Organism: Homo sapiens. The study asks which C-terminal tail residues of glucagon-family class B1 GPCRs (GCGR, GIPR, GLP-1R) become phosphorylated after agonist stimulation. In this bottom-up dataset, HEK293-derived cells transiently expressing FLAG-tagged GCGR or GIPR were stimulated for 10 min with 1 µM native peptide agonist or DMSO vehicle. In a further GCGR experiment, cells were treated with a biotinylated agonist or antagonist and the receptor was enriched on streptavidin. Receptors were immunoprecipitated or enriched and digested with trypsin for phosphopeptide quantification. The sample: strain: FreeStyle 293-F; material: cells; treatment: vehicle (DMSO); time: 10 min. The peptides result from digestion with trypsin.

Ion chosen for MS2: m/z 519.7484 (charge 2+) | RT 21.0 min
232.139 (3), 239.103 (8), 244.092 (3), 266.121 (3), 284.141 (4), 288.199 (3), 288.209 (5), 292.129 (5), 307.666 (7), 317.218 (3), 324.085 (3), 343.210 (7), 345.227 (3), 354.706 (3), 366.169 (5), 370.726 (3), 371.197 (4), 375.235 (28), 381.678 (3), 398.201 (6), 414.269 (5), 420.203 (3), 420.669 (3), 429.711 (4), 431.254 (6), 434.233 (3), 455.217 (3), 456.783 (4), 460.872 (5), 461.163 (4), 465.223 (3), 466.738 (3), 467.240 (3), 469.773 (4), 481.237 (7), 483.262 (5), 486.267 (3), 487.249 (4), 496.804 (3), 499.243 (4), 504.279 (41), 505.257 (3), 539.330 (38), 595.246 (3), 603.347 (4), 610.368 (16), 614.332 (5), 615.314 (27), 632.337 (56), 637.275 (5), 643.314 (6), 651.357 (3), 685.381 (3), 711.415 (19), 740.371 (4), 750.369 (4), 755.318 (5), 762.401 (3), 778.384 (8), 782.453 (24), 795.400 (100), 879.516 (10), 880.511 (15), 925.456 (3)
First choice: (cam)-GEYQESLR
Confidence: more likely than not, 65%
Alternative assignments: something else, less likely, 35%
Precursor neutral mass: 1037.482 Da
What each peak is: 795.40 -> y6, 632.34 -> y5, 504.28 -> y4, 375.24 -> y3, 615.31 -> y5-NH3, 778.38 -> y6-NH3, 307.67 -> y5-H2O++, 398.20 -> y6++, 614.33 -> y5-H2O, 292.13 -> internal YQ, 487.25 -> y4-NH3, 288.20 -> y2, 244.09 -> b2, 486.27 -> y4-H2O